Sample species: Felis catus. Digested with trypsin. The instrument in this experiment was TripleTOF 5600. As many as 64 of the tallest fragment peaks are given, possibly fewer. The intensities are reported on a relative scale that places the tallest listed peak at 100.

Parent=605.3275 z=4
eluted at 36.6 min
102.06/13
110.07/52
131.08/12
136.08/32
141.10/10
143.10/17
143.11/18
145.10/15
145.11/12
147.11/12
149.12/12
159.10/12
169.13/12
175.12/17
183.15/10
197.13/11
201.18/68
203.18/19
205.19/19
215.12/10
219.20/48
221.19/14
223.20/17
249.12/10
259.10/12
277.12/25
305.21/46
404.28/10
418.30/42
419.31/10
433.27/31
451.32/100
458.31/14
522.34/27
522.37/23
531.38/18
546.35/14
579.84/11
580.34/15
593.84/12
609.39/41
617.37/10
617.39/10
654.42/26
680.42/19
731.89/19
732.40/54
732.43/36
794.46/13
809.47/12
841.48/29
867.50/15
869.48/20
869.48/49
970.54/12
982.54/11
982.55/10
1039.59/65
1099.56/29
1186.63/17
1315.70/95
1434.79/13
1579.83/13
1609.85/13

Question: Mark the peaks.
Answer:
ion	m/z
y1+ +K(itraq8)	451.32
y3+ +SA	609.39
y4+ +A	680.42
y5+ +E	809.47
b1+ +(itraq8)-Q	433.27
b2+ +L	546.35
b3+ +A	617.39
b5+ +DH	869.48
b6+ +L	982.55
b7+ +G	1039.59
b8++ +F	593.84
b9+ +E	1315.70
b10++ +F	731.89
b11+ +F	1609.85
a5+	841.48
H immonium	110.07
cleaved tag	305.21

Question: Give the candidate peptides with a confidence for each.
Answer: {"(itraq8)-QLADHLGFEFFEASAK(itraq8)": "99%"}